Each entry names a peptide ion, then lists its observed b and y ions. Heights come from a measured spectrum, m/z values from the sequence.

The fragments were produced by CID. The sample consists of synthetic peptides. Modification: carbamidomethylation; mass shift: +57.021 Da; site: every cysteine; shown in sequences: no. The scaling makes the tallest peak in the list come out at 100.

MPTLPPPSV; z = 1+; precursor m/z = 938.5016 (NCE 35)
302.171:5 [y3]
399.224:19 [y4]
496.277:100 [y5]
540.285:2 [b5]
609.361:3 [y6]
637.338:1 [b6]
821.423:3 [b8]

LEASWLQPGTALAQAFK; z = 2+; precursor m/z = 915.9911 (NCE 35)
314.171:1 [b3]
365.218:1 [y3]
493.277:2 [y4]
564.314:3 [y5]
587.282:6 [b5]
677.398:3 [y6]
700.366:9 [b6]
715.893:7 [y13(2+)]
748.435:3 [y7]
759.409:2 [y14(2+)]
794.928:4 [y15(2+)]
828.425:28 [b7]
849.483:3 [y8]
906.504:6 [y9]
1003.557:100 [y10]
1083.547:1 [b10]
1131.616:26 [y11]
1154.584:2 [b11]
1244.700:14 [y12]
1267.668:3 [b12]
1338.705:2 [b13]
1430.779:3 [y13]
1466.764:2 [b14]
1537.801:1 [b15]

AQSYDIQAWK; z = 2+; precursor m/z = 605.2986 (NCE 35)
200.103:19 [b2]
287.135:6 [b3]
333.192:7 [y2]
404.229:11 [y3]
450.198:2 [b4]
505.751:1 [y8(2+)]
532.288:8 [y4]
565.225:4 [b5]
569.780:3 [y9(2+)]
645.372:7 [y5]
678.309:4 [b6]
760.399:13 [y6]
806.368:5 [b7]
877.405:5 [b8]
923.462:25 [y7]
1010.494:100 [y8]
1063.484:11 [b9]

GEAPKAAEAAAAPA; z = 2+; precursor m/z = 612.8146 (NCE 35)
187.108:20 [y2]
258.145:5 [y3]
400.219:1 [y5]
448.727:2 [b10(2+)]
471.256:2 [y6]
484.246:19 [b11(2+)]
519.764:31 [b12(2+)]
568.291:9 [b13(2+)]
584.304:1 [y13(2+)]
754.373:1 [b8]
825.410:2 [b9]
896.447:4 [b10]
967.521:11 [y11]
1038.558:100 [y12]

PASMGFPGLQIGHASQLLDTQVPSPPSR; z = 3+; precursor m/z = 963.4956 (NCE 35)
359.204:1 [y3]
387.170:2 [b4]
444.191:2 [b5]
456.257:12 [y4]
484.762:1 [y9(2+)]
542.275:1 [y10(2+)]
543.289:6 [y5]
591.260:13 [b6]
640.341:94 [y6]
647.324:2 [b13(2+)]
682.843:1 [b14(2+)]
688.312:2 [b7]
719.388:4 [y13(2+)]
739.410:19 [y7]
745.334:4 [b8]
762.904:2 [y14(2+)]
790.388:8 [b16(2+)]
798.423:3 [y15(2+)]
846.930:14 [b17(2+)]
858.418:7 [b9]
867.468:13 [y8]
895.463:11 [y17(2+)]
903.472:15 [b18(2+)]
952.005:16 [y18(2+)]
968.516:11 [y9]
986.476:4 [b10]
1011.509:10 [b20(2+)]
1016.035:2 [y19(2+)]
1075.539:23 [b21(2+)]
1083.543:21 [y10]
1099.560:9 [b11]
1125.073:76 [b22(2+)]
1149.614:100 [y22(2+)]
1156.582:1 [b12]
1173.599:1 [b23(2+)]
1196.627:12 [y11]
1217.115:8 [b24(2+)]
1223.148:5 [y23(2+)]
1251.659:26 [y24(2+)]
1265.642:1 [b25(2+)]
1293.641:2 [b13]
1309.711:8 [y12]
1314.168:3 [b26(2+)]
1317.179:12 [y25(2+)]
1360.695:16 [y26(2+)]
1364.678:3 [b14]
1396.213:1 [y27(2+)]
1437.770:2 [y13]
1524.802:9 [y14]
1692.853:2 [b17]
1805.937:1 [b18]

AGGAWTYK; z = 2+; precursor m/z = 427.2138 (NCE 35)
129.066:17 [b2]
147.113:10 [y1]
186.087:16 [b3]
257.124:23 [b4]
299.155:3 [y4(2+)]
310.176:17 [y2]
334.674:1 [y5(2+)]
363.184:18 [y6(2+)]
391.695:18 [y7(2+)]
411.224:27 [y3]
443.204:11 [b5]
544.251:5 [b6]
597.303:75 [y4]
668.340:13 [y5]
707.315:10 [b7]
725.362:100 [y6]
782.383:44 [y7]

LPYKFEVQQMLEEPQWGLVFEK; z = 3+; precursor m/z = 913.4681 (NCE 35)
276.155:1 [y2]
374.207:3 [b3]
389.710:4 [b6(2+)]
423.224:24 [y3]
502.302:5 [b4]
503.274:2 [b8(2+)]
503.771:3 [y8(2+)]
522.292:14 [y4]
552.298:16 [y9(2+)]
567.303:4 [b9(2+)]
616.819:4 [y10(2+)]
632.823:8 [b10(2+)]
635.376:6 [y5]
649.371:2 [b5]
681.340:8 [y11(2+)]
689.365:18 [b11(2+)]
692.398:23 [y6]
737.882:2 [y12(2+)]
753.887:29 [b12(2+)]
778.413:5 [b6]
803.403:3 [y13(2+)]
818.408:70 [b13(2+)]
866.934:8 [b14(2+)]
877.482:12 [b7]
878.477:27 [y7]
930.964:3 [b15(2+)]
1005.540:9 [b8]
1006.536:12 [y8]
1024.003:5 [b16(2+)]
1052.514:6 [b17(2+)]
1103.588:100 [y9]
1109.056:12 [b18(2+)]
1119.051:2 [y18(2+)]
1133.599:7 [b9]
1158.590:38 [b19(2+)]
1232.125:3 [b20(2+)]
1232.631:39 [y10]
1264.639:9 [b10]
1296.646:8 [b21(2+)]
1313.156:2 [y21(2+)]
1361.674:24 [y11]
1377.724:5 [b11]
1474.758:8 [y12]
1506.766:4 [b12]
1635.809:9 [b13]

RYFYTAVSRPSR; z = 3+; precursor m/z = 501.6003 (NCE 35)
175.119:35 [y1]
234.124:2 [b3(2+)]
258.156:7 [y4(2+)]
262.151:8 [y2]
301.672:8 [y5(2+)]
315.655:4 [b4(2+)]
320.172:4 [b2]
351.206:7 [y6(2+)]
359.204:43 [y3]
366.179:10 [b5(2+)]
386.725:20 [y7(2+)]
401.698:14 [b6(2+)]
437.249:25 [y8(2+)]
451.232:11 [b7(2+)]
467.240:36 [b3]
494.748:12 [b8(2+)]
515.305:7 [y4]
518.780:11 [y9(2+)]
572.799:19 [b9(2+)]
592.315:72 [y10(2+)]
602.337:13 [y5]
621.325:8 [b10(2+)]
630.303:34 [b4]
664.841:32 [b11(2+)]
673.846:100 [y11(2+)]
701.405:10 [y6]
731.351:26 [b5]
772.442:6 [y7]
802.388:73 [b6]
873.490:7 [y8]
901.457:12 [b7]
988.489:5 [b8]

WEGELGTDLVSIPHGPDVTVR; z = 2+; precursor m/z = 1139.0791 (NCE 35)
474.303:5 [y4]
686.383:3 [y6]
743.405:7 [y7]
831.944:2 [y16(2+)]
880.464:3 [y8]
888.373:5 [b8]
953.007:1 [y18(2+)]
977.516:100 [y9]
981.518:6 [y19(2+)]
1001.457:2 [b9]
1090.600:8 [y10]
1100.526:4 [b10]
1177.632:19 [y11]
1187.558:2 [b11]
1276.701:5 [y12]
1300.642:6 [b12]
1389.785:10 [y13]
1504.812:3 [y14]
1534.754:5 [b14]
1591.775:2 [b15]
1605.859:1 [y15]
1662.881:3 [y16]
1803.855:6 [b17]

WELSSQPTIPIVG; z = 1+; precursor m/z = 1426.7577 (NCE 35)
429.213:2 [b3]
498.329:3 [y5]
516.245:2 [b4]
603.277:1 [b5]
696.429:25 [y7]
731.336:5 [b6]
824.488:9 [y8]
828.389:1 [b7]
911.520:8 [y9]
929.436:5 [b8]
998.552:5 [y10]
1042.520:100 [b9]
1111.636:2 [y11]
1240.678:1 [y12]
1252.657:7 [b11]
1351.726:14 [b12]

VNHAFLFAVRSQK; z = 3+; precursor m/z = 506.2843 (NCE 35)
214.119:6 [b2]
309.190:2 [y5(2+)]
341.687:1 [b6(2+)]
344.709:3 [y6(2+)]
351.178:9 [b3]
362.203:2 [y3]
418.243:7 [y7(2+)]
422.215:4 [b4]
450.740:1 [b8(2+)]
474.785:6 [y8(2+)]
500.274:100 [b9(2+)]
518.305:3 [y4]
548.319:18 [y9(2+)]
569.283:3 [b5]
578.325:2 [b10(2+)]
583.838:52 [y10(2+)]
617.373:6 [y5]
621.841:2 [b11(2+)]
652.367:88 [y11(2+)]
682.367:5 [b6]
685.870:18 [b12(2+)]
688.410:8 [y6]
709.389:12 [y12(2+)]
829.436:2 [b7]
835.478:4 [y7]
1095.631:1 [y9]